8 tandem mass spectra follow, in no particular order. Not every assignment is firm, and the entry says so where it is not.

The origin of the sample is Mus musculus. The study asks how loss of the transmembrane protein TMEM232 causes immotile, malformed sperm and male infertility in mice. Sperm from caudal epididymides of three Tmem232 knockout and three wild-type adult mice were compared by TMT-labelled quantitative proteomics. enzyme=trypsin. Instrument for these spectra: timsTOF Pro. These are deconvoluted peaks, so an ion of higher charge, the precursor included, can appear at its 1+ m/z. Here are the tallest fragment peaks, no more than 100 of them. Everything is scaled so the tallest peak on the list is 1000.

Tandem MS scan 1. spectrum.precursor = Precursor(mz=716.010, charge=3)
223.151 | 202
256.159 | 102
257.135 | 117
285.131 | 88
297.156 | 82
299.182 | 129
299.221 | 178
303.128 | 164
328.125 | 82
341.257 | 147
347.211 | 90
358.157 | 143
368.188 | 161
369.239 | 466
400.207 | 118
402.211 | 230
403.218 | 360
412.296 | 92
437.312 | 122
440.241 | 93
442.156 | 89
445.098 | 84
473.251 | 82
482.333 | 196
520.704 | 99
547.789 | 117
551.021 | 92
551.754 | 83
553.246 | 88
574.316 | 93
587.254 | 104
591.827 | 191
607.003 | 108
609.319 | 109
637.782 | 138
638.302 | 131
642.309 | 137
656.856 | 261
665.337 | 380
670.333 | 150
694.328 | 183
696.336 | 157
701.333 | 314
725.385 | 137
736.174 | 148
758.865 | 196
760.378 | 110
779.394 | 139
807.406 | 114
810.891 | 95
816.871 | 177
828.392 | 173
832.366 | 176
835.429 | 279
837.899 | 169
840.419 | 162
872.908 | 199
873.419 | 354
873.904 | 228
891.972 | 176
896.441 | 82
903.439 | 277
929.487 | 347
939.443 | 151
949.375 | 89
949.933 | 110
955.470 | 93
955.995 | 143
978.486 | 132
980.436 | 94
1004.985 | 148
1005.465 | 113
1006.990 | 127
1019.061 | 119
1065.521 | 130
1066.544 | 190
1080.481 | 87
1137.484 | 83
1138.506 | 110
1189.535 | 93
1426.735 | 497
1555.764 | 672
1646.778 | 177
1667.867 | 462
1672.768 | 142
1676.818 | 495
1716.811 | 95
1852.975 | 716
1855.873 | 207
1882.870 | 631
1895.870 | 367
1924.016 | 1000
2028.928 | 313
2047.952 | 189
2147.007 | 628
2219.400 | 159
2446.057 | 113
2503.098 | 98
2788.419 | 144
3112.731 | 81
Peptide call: HLYTADMFTHGIQSAAHFV (99%)
Taxon: Mus musculus
Marked peaks:
| m/z | ion |
|---|---|
| 1895.870 | y17 |
| 929.487 | y9 |
| 701.333 | b6 |
| 2028.928 | b18 |
| 402.211 | y3 |
| 872.908 | b16²⁺ |
| 1066.544 | y10 |
| 694.328 | b12²⁺ |
| 832.366 | b7 |
| 828.392 | b15-H2O²⁺ |
| 939.443 | y17-H2O²⁺ |
| 1004.985 | y18²⁺ |
| 637.782 | b11²⁺ |
| 1080.481 | b9 |
| 473.251 | y4 |

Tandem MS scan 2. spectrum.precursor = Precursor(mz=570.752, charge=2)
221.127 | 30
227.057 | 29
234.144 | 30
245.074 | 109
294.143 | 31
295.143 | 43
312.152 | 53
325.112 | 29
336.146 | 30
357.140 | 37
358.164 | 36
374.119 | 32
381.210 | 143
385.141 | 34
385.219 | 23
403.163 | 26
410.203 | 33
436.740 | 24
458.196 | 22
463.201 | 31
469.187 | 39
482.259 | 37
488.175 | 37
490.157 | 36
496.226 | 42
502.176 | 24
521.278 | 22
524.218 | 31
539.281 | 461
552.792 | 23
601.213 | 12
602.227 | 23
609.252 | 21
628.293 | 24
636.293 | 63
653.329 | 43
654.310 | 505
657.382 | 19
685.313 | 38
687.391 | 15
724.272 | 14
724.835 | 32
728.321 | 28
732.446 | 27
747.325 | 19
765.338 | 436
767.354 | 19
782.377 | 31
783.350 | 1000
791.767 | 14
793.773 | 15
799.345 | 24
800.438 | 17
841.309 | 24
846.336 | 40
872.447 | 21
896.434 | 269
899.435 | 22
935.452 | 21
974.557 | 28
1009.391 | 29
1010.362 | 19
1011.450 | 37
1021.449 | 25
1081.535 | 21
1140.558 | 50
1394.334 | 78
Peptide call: EDIEDGTFSK (99%)
Taxon: Mus musculus
Marked peaks:
| m/z | ion |
|---|---|
| 783.350 | y7 |
| 654.310 | y6 |
| 539.281 | y5 |
| 765.338 | y7-H2O |
| 896.434 | y8 |
| 381.210 | y3 |
| 245.074 | b2 |
| 636.293 | y6-H2O |
| 469.187 | b4-H2O |
| 482.259 | y4 |
| 1011.450 | y9 |
| 358.164 | b3 |
| 234.144 | y2 |
| 602.227 | b5 |
| 521.278 | y5-H2O |

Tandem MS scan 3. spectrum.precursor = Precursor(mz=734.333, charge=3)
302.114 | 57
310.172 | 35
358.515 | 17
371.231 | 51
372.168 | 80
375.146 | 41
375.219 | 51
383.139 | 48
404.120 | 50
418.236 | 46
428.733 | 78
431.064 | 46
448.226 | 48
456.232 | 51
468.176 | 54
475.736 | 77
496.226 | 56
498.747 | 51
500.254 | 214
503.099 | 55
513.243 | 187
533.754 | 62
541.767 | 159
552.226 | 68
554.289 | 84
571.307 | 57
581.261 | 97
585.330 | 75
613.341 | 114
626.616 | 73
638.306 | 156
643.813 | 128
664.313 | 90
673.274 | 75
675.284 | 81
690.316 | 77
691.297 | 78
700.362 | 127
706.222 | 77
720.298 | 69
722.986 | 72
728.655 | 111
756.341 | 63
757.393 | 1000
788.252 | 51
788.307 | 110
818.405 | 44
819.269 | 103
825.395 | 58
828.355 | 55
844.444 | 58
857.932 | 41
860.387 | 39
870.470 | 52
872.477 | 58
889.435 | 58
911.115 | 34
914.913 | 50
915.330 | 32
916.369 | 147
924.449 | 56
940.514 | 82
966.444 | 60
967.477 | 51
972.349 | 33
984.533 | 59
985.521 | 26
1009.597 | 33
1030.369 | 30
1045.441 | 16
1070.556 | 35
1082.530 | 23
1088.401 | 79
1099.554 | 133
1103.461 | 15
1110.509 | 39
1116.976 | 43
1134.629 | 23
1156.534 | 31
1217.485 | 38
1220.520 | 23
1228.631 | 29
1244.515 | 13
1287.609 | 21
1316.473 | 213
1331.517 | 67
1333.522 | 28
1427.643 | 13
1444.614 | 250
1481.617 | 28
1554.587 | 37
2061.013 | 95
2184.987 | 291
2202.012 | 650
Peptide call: C[+57.0215]Q[-17.0265]KIC[+57.0215]DQWDNLGSLTHSR (75%)
Marked peaks:
| m/z | ion |
|---|---|
| 757.393 | y7 |
| 1444.614 | b11 |
| 500.254 | y4 |
| 513.243 | b4 |
| 541.767 | y10-NH3²⁺ |
| 916.369 | b7 |
| 1099.554 | y10 |
| 700.362 | y6 |
| 613.341 | y5 |
| 728.655 | precursor-NH3³⁺ |
| 788.307 | b6 |
| 372.168 | a3 |
| 673.274 | b5 |
| 1331.517 | b10 |
| 756.341 | y13-NH3²⁺ |
| 984.533 | y9 |
| 496.226 | b4-NH3 |
| 870.470 | y8 |
| 371.231 | internal-LGSL |
| 967.477 | y9-NH3 |
| 404.120 | internal-C[+57.0215]DQ |
| 383.139 | b3-NH3 |
| 1217.485 | b9 |
| 1082.530 | y10-NH3 |

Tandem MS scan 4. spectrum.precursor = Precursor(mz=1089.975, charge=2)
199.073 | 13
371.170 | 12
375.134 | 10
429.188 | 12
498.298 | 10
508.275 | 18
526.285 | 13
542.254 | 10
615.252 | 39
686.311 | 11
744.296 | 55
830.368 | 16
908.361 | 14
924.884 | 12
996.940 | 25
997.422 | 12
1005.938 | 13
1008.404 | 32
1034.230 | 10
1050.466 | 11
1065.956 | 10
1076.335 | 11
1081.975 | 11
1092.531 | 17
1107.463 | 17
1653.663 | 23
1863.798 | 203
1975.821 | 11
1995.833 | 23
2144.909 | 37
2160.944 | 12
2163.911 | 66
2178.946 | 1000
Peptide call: VSEPIC[+57.0215]GSNQVTYEGEC[+57.0215]HL (99%)
Taxon: Mus musculus
Marked peaks:
| m/z | ion |
|---|---|
| 2178.946 | precursor |
| 1863.798 | y16 |
| 744.296 | y6 |
| 615.252 | y5 |
| 1008.404 | y8 |
| 996.940 | y17²⁺ |
| 1653.663 | y14 |
| 508.275 | b5-H2O |
| 1107.463 | y9 |
| 830.368 | b8 |
| 526.285 | b5 |
| 429.188 | y3 |
| 371.170 | internal-PIC[+57.0215] |
| 686.311 | b6 |
| 1975.821 | y17-NH3 |

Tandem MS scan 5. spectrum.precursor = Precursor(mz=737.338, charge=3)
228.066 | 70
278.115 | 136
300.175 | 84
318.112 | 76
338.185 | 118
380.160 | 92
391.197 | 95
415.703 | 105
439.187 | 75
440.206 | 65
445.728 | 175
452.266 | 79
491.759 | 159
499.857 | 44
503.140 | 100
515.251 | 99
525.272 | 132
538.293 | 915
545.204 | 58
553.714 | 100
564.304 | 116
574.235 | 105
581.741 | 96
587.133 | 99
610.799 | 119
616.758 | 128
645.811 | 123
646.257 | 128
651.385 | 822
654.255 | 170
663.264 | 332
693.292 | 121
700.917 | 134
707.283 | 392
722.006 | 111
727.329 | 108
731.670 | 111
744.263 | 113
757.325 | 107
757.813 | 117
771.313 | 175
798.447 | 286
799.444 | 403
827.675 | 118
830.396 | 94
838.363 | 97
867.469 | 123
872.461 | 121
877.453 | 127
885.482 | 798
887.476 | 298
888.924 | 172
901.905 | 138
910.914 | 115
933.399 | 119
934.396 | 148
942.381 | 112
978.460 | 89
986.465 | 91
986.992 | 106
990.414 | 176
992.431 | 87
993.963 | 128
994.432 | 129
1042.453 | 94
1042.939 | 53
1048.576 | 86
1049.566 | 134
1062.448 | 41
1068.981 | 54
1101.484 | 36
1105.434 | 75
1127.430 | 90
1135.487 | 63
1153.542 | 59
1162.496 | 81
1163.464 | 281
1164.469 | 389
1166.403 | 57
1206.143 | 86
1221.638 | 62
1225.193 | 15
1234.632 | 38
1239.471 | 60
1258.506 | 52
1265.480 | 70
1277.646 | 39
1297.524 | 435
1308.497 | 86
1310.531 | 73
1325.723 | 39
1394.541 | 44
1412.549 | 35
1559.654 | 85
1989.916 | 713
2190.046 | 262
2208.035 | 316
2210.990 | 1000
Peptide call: GYGIC[+57.0215]HGTSGN[+0.9840]GYSFLSLYR (99%)
Taxon: Mus musculus
Marked peaks:
| m/z | ion |
|---|---|
| 538.293 | y4 |
| 651.385 | y5 |
| 885.482 | y7 |
| 1989.916 | y18 |
| 663.264 | b13²⁺ |
| 798.447 | y6 |
| 990.414 | b10 |
| 771.313 | b15-H2O²⁺ |
| 654.255 | b13-H2O²⁺ |
| 901.905 | y16-NH3²⁺ |
| 278.115 | b3 |
| 867.469 | y7-H2O |
| 610.799 | y10²⁺ |
| 933.399 | b9 |
| 338.185 | y2 |
| 731.670 | precursor-NH3³⁺ |
| 581.741 | b12²⁺ |
| 391.197 | b4 |
| 830.396 | y15²⁺ |
| 986.465 | y18-H2O²⁺ |
| 1308.497 | b13-NH3 |
| 1105.434 | b11 |
| 1394.541 | b14-H2O |
| 1412.549 | b14 |

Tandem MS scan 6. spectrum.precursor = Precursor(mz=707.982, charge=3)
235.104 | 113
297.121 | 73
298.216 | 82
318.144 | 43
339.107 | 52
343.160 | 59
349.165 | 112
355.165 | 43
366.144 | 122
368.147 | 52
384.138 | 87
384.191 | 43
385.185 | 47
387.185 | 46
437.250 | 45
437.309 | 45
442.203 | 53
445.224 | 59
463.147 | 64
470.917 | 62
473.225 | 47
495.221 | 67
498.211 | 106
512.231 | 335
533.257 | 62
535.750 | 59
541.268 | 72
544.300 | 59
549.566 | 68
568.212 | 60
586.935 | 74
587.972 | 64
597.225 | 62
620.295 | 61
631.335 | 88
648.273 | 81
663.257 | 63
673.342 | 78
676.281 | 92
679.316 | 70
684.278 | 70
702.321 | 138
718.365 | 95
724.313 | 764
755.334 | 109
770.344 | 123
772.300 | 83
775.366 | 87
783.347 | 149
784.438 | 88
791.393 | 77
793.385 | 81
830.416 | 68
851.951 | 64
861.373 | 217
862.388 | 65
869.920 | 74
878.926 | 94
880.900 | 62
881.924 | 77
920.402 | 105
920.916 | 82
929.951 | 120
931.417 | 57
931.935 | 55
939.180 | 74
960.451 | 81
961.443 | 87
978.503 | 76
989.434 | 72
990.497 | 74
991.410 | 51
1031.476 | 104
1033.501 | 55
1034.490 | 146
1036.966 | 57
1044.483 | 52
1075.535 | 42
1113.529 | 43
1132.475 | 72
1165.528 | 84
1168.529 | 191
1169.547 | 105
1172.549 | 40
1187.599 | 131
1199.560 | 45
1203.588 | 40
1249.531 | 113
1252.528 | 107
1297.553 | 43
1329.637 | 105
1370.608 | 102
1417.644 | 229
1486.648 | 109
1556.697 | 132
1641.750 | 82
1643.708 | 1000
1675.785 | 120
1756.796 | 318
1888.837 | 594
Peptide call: SFMISADMAHAVHPN[+0.9840]YSDK (98%)
Marked peaks:
| m/z | ion |
|---|---|
| 1643.708 | y15 |
| 724.313 | y6 |
| 512.231 | y4 |
| 1756.796 | y16 |
| 861.373 | y7 |
| 1168.529 | y10 |
| 702.321 | precursor-NH3³⁺ |
| 1556.697 | y14 |
| 770.344 | y14-NH3²⁺ |
| 366.144 | b3 |
| 235.104 | b2 |
| 349.165 | y3 |
| 1031.476 | y9 |
| 1370.608 | y12 |
| 960.451 | y8 |
| 620.295 | y11²⁺ |
| 387.185 | internal-ISAD |

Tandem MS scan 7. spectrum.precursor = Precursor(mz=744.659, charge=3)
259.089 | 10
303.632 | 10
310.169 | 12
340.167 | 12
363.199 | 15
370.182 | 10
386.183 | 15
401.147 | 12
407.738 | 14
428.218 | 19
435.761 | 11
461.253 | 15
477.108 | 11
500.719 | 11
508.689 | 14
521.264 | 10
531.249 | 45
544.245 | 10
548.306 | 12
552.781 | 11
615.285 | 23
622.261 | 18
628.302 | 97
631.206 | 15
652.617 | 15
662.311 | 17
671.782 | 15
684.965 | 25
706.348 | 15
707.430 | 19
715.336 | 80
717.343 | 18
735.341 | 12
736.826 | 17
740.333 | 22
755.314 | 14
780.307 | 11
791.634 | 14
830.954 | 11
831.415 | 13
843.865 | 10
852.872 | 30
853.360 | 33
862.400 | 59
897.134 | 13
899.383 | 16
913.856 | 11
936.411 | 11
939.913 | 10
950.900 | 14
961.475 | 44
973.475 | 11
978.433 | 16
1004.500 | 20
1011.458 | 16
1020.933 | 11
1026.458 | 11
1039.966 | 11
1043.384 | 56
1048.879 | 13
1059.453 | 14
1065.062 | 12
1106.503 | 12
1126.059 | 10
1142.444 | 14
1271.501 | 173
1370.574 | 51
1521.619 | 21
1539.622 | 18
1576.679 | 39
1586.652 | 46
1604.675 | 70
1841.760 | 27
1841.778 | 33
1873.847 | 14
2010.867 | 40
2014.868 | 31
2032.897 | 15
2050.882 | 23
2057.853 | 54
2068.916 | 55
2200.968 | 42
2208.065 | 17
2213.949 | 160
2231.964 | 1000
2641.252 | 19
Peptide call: YGGLHFSDQVEVFSPPGSDR with a calcium ion in place of two protons (+37.947 Da); the site is not settled (90%)
Taxon: Mus musculus
Marked peaks:
| m/z | ion |
|---|---|
| 2231.964 | precursor |
| 1271.501 | b11 |
| 628.302 | y6 |
| 715.336 | y7 |
| 1604.675 | b14 |
| 862.400 | y8 |
| 1043.384 | b9 |
| 2068.916 | y19 |
| 2057.853 | b19 |
| 1370.574 | b12 |
| 1586.652 | b14-H2O |
| 531.249 | y5 |
| 961.475 | y9 |
| 1576.679 | a14 |
| 1841.778 | y16 |
| 852.872 | y15²⁺ |
| 2050.882 | y19-H2O |
| 1539.622 | y14-H2O |
| 1142.444 | b10 |
| 1020.933 | b19-NH3²⁺ |
| 1026.458 | y19-NH3²⁺ |
| 843.865 | y15-H2O²⁺ |

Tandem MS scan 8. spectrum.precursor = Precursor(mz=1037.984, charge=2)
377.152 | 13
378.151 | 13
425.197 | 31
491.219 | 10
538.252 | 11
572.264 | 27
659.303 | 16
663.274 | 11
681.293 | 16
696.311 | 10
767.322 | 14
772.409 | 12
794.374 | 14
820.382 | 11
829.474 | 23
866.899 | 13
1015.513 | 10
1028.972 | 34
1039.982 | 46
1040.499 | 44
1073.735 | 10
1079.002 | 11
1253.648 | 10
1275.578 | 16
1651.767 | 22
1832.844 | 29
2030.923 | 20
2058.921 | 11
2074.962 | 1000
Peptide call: LETYYNATEPVISFYDK plus a sodium ion in place of a proton (+21.982 Da), site not determined (40%)
Marked peaks:
| m/z | ion |
|---|---|
| 2074.962 | precursor |
| 1028.972 | precursor-H2O²⁺ |
| 425.197 | y3 |
| 1832.844 | y15 |
| 572.264 | y4 |
| 659.303 | y5 |
| 767.322 | b6-NH3 |